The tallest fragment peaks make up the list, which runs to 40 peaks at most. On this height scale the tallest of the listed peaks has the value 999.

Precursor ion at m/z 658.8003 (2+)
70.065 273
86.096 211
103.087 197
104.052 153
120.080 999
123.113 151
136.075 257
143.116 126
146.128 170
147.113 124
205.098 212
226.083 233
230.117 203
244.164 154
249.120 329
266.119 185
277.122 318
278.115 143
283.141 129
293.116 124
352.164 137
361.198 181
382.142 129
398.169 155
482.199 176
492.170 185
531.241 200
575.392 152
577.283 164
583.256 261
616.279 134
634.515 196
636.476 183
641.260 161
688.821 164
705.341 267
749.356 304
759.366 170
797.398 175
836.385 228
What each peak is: 120.080 -> imm(F), 205.098 -> b2, 352.164 -> b3, 361.198 -> y2, 577.283 -> y4, 749.356 -> y6, 836.385 -> y7
Match: FGFESTATDWR (prob. 0.99)
PTMs: none | Error: +2.1 ppm | Matched intensity: 26% | Cleavages seen: 6 of 10 | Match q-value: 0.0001 | Protein: Oxidoreductase (mviM, I3R837) | Organism: Haloferax mediterranei

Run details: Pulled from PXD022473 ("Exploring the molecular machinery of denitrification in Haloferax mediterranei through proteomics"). Source organism: Haloferax mediterranei ATCC 33500. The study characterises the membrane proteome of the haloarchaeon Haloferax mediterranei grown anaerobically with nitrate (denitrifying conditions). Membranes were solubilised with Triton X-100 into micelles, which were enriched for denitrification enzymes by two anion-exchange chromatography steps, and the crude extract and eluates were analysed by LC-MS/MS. The sample: strain: R-4 (ATCC 33500); material: membrane fraction (detergent micelles); genotype: wild type; treatment: anaerobic with 50 mM nitrate (denitrifying); time: 6 days anaerobic incubation; medium: 20% salt water with 0.5% yeast extract; extract: Triton X-100 solubilised membrane proteins; method: reversed-phase peptide LC, positive ESI QTOF, Auto MS/MS. The protease used was trypsin. Fragmented using CID.